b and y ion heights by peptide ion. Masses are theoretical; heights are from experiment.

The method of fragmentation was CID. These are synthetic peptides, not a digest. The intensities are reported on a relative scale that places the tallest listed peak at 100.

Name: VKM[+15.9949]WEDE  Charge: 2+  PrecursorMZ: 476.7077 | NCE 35
    (148.060,31) y1
    (228.171,39) b2
    (263.087,96) y2
    (281.146,2) b4^2
    (345.668,8) b5^2
    (375.206,18) b3
    (392.130,22) y3
    (403.181,57) b6^2
    (427.173,14) y6^2
    (561.285,33) b4
    (578.209,22) y4
    (690.328,98) b5
    (725.245,61) y5
    (805.355,100) b6
    (853.340,31) y6

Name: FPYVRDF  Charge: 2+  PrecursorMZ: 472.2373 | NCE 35
    (245.128,9) b2
    (350.177,8) y5^2
    (389.698,5) b6^2
    (398.703,100) y6^2
    (408.192,4) b3
    (437.214,8) y3
    (536.283,11) y4
    (699.346,39) y5
    (778.388,1) b6
    (796.399,10) y6

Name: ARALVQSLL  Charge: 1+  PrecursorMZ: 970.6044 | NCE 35
    (412.267,11) b4
    (511.335,16) b5
    (639.394,16) b6
    (726.426,32) b7
    (839.510,100) b8
    (899.567,11) y8

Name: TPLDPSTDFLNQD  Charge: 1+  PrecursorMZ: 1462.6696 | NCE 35
    (427.219,2) b4
    (636.299,2) y5
    (712.351,3) b7
    (827.378,17) b8
    (852.373,2) y7
    (974.447,13) b9
    (1036.458,100) y9
    (1087.531,20) b10
    (1151.485,12) y10
    (1201.573,20) b11
    (1264.569,10) y11
    (1329.632,37) b12
    (1361.622,9) y12

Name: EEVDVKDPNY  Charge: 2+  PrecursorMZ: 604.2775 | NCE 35
    (182.081,4) y1
    (259.092,9) b2
    (296.124,2) y2
    (358.161,5) b3
    (393.177,16) y3
    (408.193,2) b7^2
    (425.701,1) y7^2
    (456.719,9) b8^2
    (473.188,6) b4
    (475.235,8) y8^2
    (508.204,13) y4
    (513.741,13) b9^2
    (572.256,16) b5
    (636.299,100) y5
    (700.351,2) b6
    (735.367,19) y6
    (815.378,9) b7
    (850.394,32) y7
    (949.463,19) y8
    (1026.474,3) b9